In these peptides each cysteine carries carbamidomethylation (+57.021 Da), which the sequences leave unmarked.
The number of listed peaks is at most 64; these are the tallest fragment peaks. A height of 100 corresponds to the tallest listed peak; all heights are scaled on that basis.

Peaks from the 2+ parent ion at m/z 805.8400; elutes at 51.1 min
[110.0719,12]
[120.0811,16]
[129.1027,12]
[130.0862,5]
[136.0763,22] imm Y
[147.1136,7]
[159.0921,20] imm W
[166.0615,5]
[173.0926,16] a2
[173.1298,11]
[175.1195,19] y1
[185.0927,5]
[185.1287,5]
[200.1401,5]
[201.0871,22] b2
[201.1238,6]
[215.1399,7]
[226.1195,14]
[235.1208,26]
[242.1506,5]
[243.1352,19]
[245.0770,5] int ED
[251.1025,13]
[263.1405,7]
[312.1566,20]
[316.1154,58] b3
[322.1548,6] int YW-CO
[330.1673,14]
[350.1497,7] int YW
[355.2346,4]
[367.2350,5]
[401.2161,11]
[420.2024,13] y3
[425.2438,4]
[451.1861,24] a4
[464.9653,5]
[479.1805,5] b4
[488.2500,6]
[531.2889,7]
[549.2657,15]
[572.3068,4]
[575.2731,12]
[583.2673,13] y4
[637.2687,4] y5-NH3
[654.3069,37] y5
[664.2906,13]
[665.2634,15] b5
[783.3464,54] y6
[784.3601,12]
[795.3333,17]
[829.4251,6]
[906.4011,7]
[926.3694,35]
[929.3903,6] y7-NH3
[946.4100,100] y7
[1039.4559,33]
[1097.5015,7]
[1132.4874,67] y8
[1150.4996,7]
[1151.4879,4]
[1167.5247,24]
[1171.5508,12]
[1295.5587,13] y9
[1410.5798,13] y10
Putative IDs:
* AEDYWYEAYNMR (near certain)
Elemental formula: C73H95N17O23S
Monoisotopic mass: 1609.6507 Da
Precursor mass error: +9.1 ppm
Explained intensity: 54%
Protein match: C-Jun-amino-terminal kinase-interacting protein 1 (MAPK8IP1, Q9UQF2)
Position in protein: 521-532
Species: Homo sapiens

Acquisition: Species sampled: Homo sapiens. Fragmented using HCD.